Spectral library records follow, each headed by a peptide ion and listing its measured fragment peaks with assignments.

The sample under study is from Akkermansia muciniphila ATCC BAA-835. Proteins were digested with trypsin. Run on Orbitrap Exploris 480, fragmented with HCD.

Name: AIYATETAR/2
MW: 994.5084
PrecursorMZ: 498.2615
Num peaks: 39
129.102 17
136.076 396 Y immonium
145.097 11 int(AT-CO)
157.133 633 a2
173.093 17 int(AT)
175.119 55 y1
185.128 195 b2
207.113 112 int(YA-CO)
235.108 72 int(YA)
246.156 13 y2
249.159 21
280.146 24 y5-H2O++
289.148 12 y5++
303.171 19
315.664 33 y6-H2O++
330.177 17 b3-H2O
336.157 10 int(YAT)
347.204 87 y3
348.192 63 b3
375.673 12
376.181 10
397.195 71 y7-H2O++
400.231 24
406.200 15 y7++
476.246 89 y4
514.274 37
533.266 10
559.282 19 y5-H2O
577.293 439 y5
627.366 11
630.321 51 y6-H2O
631.310 19 b6-H2O
648.330 528 y6
703.355 11
767.372 14
793.387 61 y7-H2O
794.377 38
811.394 999 y7
866.432 15
Match confidence: 0.99

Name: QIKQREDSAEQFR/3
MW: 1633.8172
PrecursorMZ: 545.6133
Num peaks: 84
101.071 28 a1
102.055 15 E immonium
110.071 15
112.087 18 R-NH3 immonium
115.086 17
120.081 20 F immonium
129.066 22
129.102 125
136.075 18
147.113 12
158.092 24 y1-NH3
175.119 172 y1
196.144 86
197.128 54
214.155 69 a2
224.139 29 b2-H2O
226.118 26
229.129 40
235.144 14
242.150 11 b2
282.180 25
300.189 11
304.162 27
305.161 11 y2-NH3
322.188 20 y2
332.144 10
342.213 32
369.718 12
371.229 20
383.713 11 b6-NH3++
417.190 11
429.245 14
432.227 12
432.717 12
440.735 66 b7-H2O++
441.229 75 b7-NH3++
450.247 49 y3
459.558 18
465.231 35 y11+++
481.766 18
484.745 13 b8-NH3++
502.926 13 y12+++
506.262 27
512.949 14
519.770 11 b9-H2O++
520.257 15 b9-NH3++
522.297 14
527.333 84
528.327 76
529.238 15 int(QRED)
533.609 31
533.934 94
534.266 103
536.286 15
536.786 25
537.278 53
537.771 12
539.609 826 precursor-H2O+++
539.940 999 precursor-NH3+++
569.266 65 y9++
579.288 62 y4
584.292 14 b10-H2O++
584.787 21 b10-NH3++
624.295 32 y10-H2O++
624.785 45 y10-NH3++
633.297 186 y10++
648.321 19 b11-H2O++
650.326 43 y5
651.345 15
657.328 21 b11++
664.340 15
688.330 19 y11-H2O++
688.833 40 y11-NH3++
697.344 421 y11++
702.843 10
737.357 124 y6
753.883 55 y12++
758.879 11
766.384 27
809.435 11
810.436 13
852.380 25 y7
865.448 38
981.417 15 y8
Match confidence: 0.99

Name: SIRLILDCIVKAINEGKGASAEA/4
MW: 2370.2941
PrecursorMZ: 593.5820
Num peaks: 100
102.055 997 E immonium
110.071 97
120.081 128
129.066 87
129.102 999
130.050 124
131.082 93
143.118 88
155.082 170
157.134 94
159.076 127
173.129 108 a2
201.087 876 y2-H2O
201.124 99 b2
215.138 88
216.098 98 int(GAS)
219.098 108 y2
224.140 88
229.118 91
243.136 74
269.125 122
278.203 210
284.123 115
334.744 78
457.756 130 b8++
470.310 124 b4
472.253 96
500.304 108
540.973 84
555.398 88 a5
583.285 105
583.386 465 b5
584.398 170
589.330 146 precursor-NH3++++
601.295 145
613.328 108
615.006 101
627.889 123 b11++
628.327 78
642.037 111 b18+++
654.395 196 b12-H2O++
656.386 169
663.403 568 b12++
664.391 199
665.723 97 b19+++
670.046 83
670.371 94
676.386 102
679.716 87
685.728 115
688.727 188
694.735 99 b20+++
695.381 80
696.043 108
696.359 292
696.504 86
696.717 263
703.074 124
703.399 114
706.729 125
709.081 297
712.403 217
718.406 119 b21+++
718.743 177 b21+++ 13C
719.064 115
719.934 299 b13++
720.437 394 b13++ 13C
720.958 78
742.399 79
743.417 134
749.422 77
749.743 102
752.089 84
752.418 135
755.758 165
756.423 85
758.402 209
761.422 221 b22+++
776.968 229 b14++
798.440 103
810.416 90
811.503 404 b7
829.424 76 y17-H2O++
838.422 81 y17++
841.486 164 b15++
844.379 98
861.488 104 b16-NH3++
870.010 343 b16++
870.499 269
878.508 876
914.515 540 b8
916.507 93
934.045 198 b17++
971.559 90
998.572 121
1018.070 94
1027.596 636 b9
1098.671 87 a10
1126.661 757 b10
1143.685 101
Match confidence: 0.99